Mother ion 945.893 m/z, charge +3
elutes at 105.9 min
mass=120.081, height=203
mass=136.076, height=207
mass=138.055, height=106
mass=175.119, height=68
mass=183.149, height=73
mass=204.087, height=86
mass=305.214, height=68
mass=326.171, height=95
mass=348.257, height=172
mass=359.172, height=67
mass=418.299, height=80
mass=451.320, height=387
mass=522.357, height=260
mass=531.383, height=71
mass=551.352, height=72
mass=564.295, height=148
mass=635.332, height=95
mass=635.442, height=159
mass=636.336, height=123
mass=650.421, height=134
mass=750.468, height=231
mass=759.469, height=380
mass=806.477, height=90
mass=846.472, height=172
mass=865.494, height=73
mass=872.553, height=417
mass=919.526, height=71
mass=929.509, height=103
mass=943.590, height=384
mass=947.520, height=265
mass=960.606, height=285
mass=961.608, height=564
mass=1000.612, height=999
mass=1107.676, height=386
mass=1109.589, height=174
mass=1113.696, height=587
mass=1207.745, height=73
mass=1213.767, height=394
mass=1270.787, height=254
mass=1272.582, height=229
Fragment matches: {"y1 +K(tmtpro)": 451.320, "y2 +A": 522.357, "y3 +L": 635.442, "y4 +D": 750.468, "y6 +PI": 960.606, "y7 +F": 1107.676, "b1 +(tmtpro)-L": 418.299, "b2 +I": 531.383, "b5 +NGG": 759.469, "b6 +I": 872.553, "b7 +A": 943.590, "b8 +G": 1000.612, "b9 +L": 1113.696, "internal PID": 326.171, "imm(F)": 120.081, "tag ion": 305.214}
Likeliest peptide: (tmtpro)-LINGGIAGLVGVTC(cam)VFPIDLAK(tmtpro)
ID confidence: 99%
Alternatives: none in contention
Theoretical neutral mass: 2834.6589 Da
Share of listed intensity explained: 57%
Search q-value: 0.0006
Organism: Rattus norvegicus
Observed mass: 2834.657 Da
Order not fixed by the main ion series: N3-G5, V10-V15, P17-I18

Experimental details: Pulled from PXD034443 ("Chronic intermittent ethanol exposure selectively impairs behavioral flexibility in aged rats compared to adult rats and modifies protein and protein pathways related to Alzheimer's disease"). Origin (species): Rattus norvegicus. Recorded for this sample: material: hippocampus; time: aged (70 weeks old at start); tmt mix: ethanol gavage and water gavage rats; fraction: 1. The digestion used trypsin. The spectra were recorded on Q Exactive HF.